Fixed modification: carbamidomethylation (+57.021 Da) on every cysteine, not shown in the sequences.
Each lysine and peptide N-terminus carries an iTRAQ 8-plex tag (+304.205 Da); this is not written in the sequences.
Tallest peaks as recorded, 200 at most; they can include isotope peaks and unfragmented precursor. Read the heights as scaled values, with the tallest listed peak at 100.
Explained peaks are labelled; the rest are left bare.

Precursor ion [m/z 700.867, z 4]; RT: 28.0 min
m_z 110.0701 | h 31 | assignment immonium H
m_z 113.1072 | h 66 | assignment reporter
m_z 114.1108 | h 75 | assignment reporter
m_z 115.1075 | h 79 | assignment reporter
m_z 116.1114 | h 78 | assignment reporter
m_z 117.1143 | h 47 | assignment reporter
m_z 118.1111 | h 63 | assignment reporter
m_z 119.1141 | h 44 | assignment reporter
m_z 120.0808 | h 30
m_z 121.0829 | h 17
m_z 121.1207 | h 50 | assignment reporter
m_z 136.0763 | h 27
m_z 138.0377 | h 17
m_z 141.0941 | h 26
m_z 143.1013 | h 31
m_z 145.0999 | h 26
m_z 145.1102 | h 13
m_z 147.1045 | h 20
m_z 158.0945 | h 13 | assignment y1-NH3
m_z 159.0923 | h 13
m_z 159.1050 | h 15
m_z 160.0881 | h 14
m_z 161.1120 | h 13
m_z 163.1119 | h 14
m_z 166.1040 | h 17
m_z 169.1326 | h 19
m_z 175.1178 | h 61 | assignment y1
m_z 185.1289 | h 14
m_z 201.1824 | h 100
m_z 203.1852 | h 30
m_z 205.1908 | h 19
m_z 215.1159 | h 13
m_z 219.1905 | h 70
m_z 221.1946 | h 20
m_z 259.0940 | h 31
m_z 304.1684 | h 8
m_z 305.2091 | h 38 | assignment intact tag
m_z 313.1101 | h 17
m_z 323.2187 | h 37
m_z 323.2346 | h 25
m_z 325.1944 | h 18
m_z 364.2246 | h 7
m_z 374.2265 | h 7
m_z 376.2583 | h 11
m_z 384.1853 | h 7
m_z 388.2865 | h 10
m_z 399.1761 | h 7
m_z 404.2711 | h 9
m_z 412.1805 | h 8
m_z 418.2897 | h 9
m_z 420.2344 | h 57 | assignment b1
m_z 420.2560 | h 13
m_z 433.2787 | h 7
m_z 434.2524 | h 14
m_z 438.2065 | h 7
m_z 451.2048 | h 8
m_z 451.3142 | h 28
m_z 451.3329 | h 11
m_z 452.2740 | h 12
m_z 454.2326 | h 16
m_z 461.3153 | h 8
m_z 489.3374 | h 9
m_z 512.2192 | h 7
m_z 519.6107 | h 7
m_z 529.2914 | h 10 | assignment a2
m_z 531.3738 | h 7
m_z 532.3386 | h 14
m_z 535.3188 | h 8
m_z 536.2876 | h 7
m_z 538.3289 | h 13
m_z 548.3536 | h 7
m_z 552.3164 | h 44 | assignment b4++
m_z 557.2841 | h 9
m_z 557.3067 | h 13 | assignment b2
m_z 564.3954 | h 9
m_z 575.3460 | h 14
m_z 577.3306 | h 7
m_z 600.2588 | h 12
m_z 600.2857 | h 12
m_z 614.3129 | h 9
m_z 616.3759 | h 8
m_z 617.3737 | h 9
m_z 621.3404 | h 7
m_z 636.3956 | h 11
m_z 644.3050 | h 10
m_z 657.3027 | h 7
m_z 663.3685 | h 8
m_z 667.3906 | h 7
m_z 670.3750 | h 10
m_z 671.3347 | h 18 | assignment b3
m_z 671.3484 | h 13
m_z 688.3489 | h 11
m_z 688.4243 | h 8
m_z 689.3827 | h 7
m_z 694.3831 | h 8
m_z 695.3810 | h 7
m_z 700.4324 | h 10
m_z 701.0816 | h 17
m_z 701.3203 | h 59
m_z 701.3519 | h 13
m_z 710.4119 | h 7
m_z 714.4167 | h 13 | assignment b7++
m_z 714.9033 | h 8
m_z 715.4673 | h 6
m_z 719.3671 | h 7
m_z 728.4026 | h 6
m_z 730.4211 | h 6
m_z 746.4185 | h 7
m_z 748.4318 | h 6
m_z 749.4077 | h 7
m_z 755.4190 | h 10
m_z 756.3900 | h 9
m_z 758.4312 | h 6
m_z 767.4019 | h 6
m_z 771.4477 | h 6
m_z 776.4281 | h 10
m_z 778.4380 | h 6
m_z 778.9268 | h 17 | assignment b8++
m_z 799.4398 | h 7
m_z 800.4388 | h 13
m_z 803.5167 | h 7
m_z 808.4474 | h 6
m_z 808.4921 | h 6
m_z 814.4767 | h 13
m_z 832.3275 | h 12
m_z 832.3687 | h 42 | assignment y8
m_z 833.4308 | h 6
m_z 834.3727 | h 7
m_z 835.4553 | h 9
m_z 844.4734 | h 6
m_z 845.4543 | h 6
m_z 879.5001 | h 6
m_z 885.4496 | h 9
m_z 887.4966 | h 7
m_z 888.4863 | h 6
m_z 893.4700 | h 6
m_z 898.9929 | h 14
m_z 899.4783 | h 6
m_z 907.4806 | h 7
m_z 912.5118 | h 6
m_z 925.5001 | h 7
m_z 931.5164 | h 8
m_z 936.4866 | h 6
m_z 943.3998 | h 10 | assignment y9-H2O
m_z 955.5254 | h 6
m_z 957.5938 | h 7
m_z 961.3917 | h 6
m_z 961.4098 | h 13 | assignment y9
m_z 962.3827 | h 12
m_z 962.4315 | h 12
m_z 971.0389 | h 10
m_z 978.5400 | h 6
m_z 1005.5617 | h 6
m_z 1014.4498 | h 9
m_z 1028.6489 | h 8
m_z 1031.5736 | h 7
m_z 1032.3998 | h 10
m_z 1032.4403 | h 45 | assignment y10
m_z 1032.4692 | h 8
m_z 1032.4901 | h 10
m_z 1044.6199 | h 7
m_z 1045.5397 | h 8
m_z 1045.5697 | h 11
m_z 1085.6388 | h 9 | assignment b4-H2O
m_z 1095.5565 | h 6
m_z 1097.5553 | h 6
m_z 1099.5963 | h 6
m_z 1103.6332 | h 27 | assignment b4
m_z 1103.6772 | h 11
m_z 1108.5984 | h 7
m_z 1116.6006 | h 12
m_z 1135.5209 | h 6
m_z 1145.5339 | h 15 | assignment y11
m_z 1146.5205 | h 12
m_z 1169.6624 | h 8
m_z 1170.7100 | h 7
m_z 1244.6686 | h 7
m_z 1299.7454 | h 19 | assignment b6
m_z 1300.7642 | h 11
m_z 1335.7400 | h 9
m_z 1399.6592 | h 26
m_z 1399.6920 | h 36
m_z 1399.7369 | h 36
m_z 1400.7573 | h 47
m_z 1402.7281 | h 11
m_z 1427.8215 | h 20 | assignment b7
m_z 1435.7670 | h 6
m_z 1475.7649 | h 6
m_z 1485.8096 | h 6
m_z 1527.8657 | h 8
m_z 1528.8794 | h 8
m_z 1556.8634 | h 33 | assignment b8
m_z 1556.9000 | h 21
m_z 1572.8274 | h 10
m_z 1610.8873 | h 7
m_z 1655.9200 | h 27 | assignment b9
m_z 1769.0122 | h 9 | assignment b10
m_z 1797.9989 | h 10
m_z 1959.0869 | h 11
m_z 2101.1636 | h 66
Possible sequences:
* DHNKPVQEVIAEMTN(-nh3)GGVDR: 0.65
* something unlisted: 0.35
Neutral mass: 2799.439 Da

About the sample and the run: Source species: Arachis hypogaea. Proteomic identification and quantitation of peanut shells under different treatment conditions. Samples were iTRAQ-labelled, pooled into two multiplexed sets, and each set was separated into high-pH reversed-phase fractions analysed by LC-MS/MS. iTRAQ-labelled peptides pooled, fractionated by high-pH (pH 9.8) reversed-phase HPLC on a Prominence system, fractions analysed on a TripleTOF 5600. Conditions of this sample: run type: fraction series; material: shell; extract: high-pH reversed-phase peptide fraction; itraq channels: mixed treatment conditions. Enzyme used for proteolysis: trypsin. Which instrument? TripleTOF 5600.